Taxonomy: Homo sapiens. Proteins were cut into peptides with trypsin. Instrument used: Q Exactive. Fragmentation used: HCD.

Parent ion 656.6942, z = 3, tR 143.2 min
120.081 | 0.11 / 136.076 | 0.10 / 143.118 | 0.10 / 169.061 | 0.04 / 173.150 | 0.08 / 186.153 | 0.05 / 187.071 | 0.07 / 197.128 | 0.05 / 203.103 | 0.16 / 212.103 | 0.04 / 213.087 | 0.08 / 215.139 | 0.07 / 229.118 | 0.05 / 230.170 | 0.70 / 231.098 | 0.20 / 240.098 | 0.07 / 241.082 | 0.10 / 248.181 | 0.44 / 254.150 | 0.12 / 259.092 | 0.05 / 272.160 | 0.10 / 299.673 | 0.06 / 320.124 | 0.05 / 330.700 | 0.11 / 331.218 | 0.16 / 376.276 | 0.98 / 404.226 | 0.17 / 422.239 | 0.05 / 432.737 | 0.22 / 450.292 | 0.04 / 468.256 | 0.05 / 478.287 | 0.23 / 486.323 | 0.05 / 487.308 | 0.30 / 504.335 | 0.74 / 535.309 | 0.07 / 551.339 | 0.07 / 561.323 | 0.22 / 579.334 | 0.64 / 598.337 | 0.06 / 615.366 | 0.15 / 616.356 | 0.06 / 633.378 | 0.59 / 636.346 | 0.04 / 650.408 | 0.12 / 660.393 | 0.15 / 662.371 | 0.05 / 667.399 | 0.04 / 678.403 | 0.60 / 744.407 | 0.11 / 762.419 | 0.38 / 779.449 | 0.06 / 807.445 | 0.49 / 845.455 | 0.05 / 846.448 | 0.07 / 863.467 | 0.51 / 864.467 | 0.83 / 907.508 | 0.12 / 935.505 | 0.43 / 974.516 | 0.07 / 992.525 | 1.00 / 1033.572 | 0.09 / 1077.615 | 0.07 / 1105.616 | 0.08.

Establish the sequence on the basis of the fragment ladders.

Precursor neutral mass is 1967.061 Da (m/z 656.6942, charge state 3+).

y-ion series, C-terminus onward, starting at 19.018 (water plus a proton):
y1 376.276: +357.258 = K(+229.16)
y2 504.335: +128.059 = Q
y3 633.378: +129.043 = E
y4 762.419: +129.041 = E
y5 863.467: +101.048 = T
y7 1033.572: +170.105 = a gap that may be A + V, or G + L/I (this step gives no order)
Interval from the last y ion to the full peptide (MH+): 934.50 = a gap (residues unknown)

b ladder, read from the N-terminal end, beginning with a proton (1.007):
b1 331.218: +330.211 = T with the terminal +229.16
b2 478.287: +147.069 = F
b3 579.334: +101.047 = T
b4 678.403: +99.069 = V
b5 807.445: +129.042 = E
b6 864.467: +57.022 = G
b7 935.505: +71.038 = A
b8 992.525: +57.020 = G
b9 1105.616: +113.091 = L/I

The spectrum matches [+229.1629]-TFTVEGAGLTEEQK[+229.1629], whose calculated mass is 1967.062 Da. The steps do not tell L from I, so the letters chosen there are not shown by the ladders.

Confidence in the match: 99%
Identified fragments:
y1+ +K[+229.1629]: 376.28
y2+ +Q: 504.34
y3+ +E: 633.38
y4+ +E: 762.42
y5+ +T: 863.47
y7+ +GL: 1033.57
b1+ +[+229.1629]-T: 331.22
b2+ +F: 478.29
b3+ +T: 579.33
b4+ +V: 678.40
b5+ +E: 807.45
b6+ +G: 864.47
b7+ +A: 935.51
b8+ +G: 992.53
b9+ +L: 1105.62
y2-H2O+: 486.32
y2-NH3+: 487.31
y3-H2O+: 615.37
y3-NH3+: 616.36
y4-H2O+: 744.41
y5-H2O+: 845.46
b3-H2O+: 561.32
b4-H2O+: 660.39
b6-H2O+: 846.45
b8-H2O+: 974.52
a2+: 450.29
a3+: 551.34
a4+: 650.41
a5+: 779.45
a7+: 907.51
a9+: 1077.62
int EG-H2O: 169.06
int EG: 187.07
int LT-H2O: 197.13
int TE-CO: 203.10
int TE-H2O: 213.09
int LT: 215.14
int VE: 229.12
int TE: 231.10
int EE-H2O: 241.08
int GLT-H2O: 254.15
int EE: 259.09
int GLT: 272.16
imm(F): 120.08
whole tag: 230.17